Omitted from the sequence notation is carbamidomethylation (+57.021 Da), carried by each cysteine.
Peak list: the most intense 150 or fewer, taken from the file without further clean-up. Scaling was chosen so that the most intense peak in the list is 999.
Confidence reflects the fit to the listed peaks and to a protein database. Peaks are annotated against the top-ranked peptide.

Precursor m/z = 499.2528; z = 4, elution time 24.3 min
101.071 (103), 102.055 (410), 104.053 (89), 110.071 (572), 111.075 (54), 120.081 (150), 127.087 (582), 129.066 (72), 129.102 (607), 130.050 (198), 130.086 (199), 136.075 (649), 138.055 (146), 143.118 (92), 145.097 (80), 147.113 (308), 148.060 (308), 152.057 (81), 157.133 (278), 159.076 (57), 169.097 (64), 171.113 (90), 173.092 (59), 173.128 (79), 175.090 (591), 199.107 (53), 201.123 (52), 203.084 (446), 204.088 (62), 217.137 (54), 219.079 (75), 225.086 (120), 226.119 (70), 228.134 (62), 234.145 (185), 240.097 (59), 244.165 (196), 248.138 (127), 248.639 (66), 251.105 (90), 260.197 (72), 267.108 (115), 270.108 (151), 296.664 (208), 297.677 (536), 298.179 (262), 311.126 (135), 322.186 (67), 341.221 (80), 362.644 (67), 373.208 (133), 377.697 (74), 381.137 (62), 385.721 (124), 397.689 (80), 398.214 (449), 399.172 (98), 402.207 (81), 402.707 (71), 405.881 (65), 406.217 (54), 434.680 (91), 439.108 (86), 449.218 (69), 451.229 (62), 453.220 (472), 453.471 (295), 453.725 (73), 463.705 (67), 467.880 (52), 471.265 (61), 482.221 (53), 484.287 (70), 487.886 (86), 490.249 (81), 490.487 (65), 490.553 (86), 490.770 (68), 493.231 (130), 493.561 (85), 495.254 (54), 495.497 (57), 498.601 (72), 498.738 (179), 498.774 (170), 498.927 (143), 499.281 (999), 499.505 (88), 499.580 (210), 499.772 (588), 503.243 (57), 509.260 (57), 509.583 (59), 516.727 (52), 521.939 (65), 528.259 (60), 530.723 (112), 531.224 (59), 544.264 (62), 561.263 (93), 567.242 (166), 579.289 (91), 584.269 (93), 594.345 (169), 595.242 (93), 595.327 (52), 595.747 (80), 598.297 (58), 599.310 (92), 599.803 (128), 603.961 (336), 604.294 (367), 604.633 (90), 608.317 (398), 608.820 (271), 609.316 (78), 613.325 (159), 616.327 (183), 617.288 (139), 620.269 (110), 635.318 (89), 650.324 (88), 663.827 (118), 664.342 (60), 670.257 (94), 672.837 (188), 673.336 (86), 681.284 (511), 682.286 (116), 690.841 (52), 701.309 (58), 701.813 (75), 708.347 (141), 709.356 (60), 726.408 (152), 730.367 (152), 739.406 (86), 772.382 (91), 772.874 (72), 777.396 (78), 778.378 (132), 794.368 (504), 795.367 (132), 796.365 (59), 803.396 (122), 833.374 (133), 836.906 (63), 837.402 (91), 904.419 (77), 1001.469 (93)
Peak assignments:
y1: 147.113
y2: 244.165
y3: 341.221
y3²⁺: 171.113
y6²⁺: 385.721
y10²⁺: 608.317
y10³⁺: 405.881
y11²⁺: 672.837
y12²⁺: 708.347
y13²⁺: 772.382
y14²⁺: 836.906
y15³⁺: 603.961
y15⁴⁺: 453.220
b3: 322.186
b4: 451.229
b4²⁺: 226.119
b5: 579.289
b6: 650.324
y1-H2O: 129.102
y1-NH3: 130.086
y10-H2O²⁺: 599.310
y10-NH3²⁺: 599.803
y11-H2O²⁺: 663.827
a2: 157.133
Q immonium: 101.071
E immonium: 102.055
H immonium: 110.071
H immonium 13C: 111.075
y10³⁺ 13C: 406.217
y15⁴⁺ 13C: 453.471
y15⁴⁺ 13C2: 453.725
y15³⁺ 13C: 604.294
y15³⁺ 13C2: 604.633
y10²⁺ 13C: 608.820
y11²⁺ 13C: 673.336
y14²⁺ 13C: 837.402
Best hit: AIHEQAESSRDLCRPPK
Assignment confidence: 0.99
Next best: -
Molecular formula: C82H136N28O28S
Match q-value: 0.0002
Protein match: Protein ZNF365 (ZNF365, Q70YC5)
Position in protein: 362-378
Species: Homo sapiens
Observed mass: 1992.982 Da
Residues whose order the peaks leave open: A1-I2, S8-D11, L12-R14

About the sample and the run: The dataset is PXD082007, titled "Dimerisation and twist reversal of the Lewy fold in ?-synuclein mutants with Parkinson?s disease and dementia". Sample origin: Homo sapiens. Sample details: material: brain; extract: sarkosyl-insoluble fraction; method: label-free LC-MS/MS, Q Exactive Plus. The protease used was trypsin. Fragmentation: HCD.